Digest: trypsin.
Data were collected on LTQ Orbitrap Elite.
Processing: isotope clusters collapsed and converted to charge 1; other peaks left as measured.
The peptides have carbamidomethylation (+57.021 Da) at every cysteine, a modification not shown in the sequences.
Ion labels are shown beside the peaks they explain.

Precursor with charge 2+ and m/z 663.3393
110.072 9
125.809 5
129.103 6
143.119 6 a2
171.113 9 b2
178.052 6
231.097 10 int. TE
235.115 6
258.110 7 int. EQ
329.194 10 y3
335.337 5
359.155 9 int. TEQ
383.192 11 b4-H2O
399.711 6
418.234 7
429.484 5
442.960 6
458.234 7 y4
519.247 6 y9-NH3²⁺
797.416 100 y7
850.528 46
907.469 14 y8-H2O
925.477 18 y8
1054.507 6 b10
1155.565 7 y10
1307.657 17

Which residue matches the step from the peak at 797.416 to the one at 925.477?
The gap is 128.061, which matches glutamine (Q), residue mass 128.059.

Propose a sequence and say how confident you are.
{"VATEQPELEGPR": 0.99}